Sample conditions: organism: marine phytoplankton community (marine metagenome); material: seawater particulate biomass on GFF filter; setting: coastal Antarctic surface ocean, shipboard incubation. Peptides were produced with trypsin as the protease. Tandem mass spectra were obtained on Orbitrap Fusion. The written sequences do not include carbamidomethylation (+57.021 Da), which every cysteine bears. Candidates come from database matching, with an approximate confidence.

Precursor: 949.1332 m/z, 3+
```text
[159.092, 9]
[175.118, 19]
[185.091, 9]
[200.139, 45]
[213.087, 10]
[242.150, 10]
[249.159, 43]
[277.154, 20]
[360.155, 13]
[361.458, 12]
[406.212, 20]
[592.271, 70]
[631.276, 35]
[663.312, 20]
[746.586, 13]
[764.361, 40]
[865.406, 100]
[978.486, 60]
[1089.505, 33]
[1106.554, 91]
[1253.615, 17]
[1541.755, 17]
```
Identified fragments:
406.21 → y3+
592.27 → y5+
663.31 → y6+
764.36 → y7+
865.41 → y8+
978.49 → y9+
1253.62 → y11+
277.15 → b2+
1106.55 → b10+
1089.51 → b10-NH3+
249.16 → a2+
185.09 → PS internal
200.14 → AK internal
213.09 → PD internal
242.15 → QL internal
360.16 → PDF internal
Assignment: IYAKPDFVGDPSSGGTFQLTTAGEQMK
Probability: 0.90
Error: +4.8 ppm | Explained intensity: 85% | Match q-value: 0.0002 | Order not shown by the fragments: I1-Y2, A3-D10, P11-T16, F17-Q18, G23-E24, Q25-K27